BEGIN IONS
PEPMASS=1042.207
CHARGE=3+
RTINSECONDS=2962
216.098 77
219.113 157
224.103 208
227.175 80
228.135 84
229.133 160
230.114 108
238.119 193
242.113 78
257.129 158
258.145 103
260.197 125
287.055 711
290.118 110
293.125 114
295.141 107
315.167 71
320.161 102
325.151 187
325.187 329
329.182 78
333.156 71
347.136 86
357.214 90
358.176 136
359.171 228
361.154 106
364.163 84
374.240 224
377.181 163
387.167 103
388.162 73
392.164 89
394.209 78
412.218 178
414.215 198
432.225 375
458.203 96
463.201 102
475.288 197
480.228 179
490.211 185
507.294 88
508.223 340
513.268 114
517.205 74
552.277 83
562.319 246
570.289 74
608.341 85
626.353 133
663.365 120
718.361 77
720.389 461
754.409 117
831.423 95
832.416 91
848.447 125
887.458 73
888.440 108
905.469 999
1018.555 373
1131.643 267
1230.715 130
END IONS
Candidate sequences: {"AFTGMPINSITQYGPSASAVILGQGTSTNLK": "high, 99%"}
Modified residues: none
Theoretical neutral mass: 3123.5911 Da
Share of listed intensity explained: 64%
Bond coverage: 16 of 30
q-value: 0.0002
Organism: Vibrio anguillarum
Measured neutral mass: 3123.599 Da
Residues the ladder does not order: A1-F2, P6-I7, N8-A19, L30-K31
Ions assigned: 216.10 = internal TN, 219.11 = b2, 224.10 = internal GPS-H2O, 227.18 = internal IL, 228.14 = internal IN, 230.11 = internal TQ, 242.11 = internal GPS, 258.15 = internal SAV, 260.20 = y2, 290.12 = internal TGM, 315.17 = internal INS, 320.16 = b3, 325.19 = internal PIN, 329.18 = internal TNL, 357.21 = y3-NH3, 359.17 = b4-H2O, 374.24 = y3, 377.18 = b4, 412.22 = internal PINS, 475.29 = y4, 480.23 = a5, 490.21 = b5-H2O, 508.22 = b5, 513.27 = internal PSASAV, 562.32 = y5, 626.35 = internal PINSIT, 663.37 = y6, 718.36 = b7, 720.39 = y7, 831.42 = y8-NH3, 848.45 = y8, 887.46 = y9-H2O, 888.44 = y9-NH3, 905.47 = y9, 1018.56 = y10, 1131.64 = y11, 1230.72 = y12

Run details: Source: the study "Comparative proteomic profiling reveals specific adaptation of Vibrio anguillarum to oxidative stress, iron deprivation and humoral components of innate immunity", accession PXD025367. The sample derives from Vibrio anguillarum. Cultures in LB with 2% salt (LBs20) at 25°C harvested at several OD600 values or grown in M9va with salmon serum; pellet and secretome separated, bead homogenization, TCA precipitation, trypsin digestion, nanoLC-MS/MS on Ultimate 3000 with Q Exactive. The proteins had been digested by trypsin. Mass spectrometer Q Exactive, fragmentation HCD.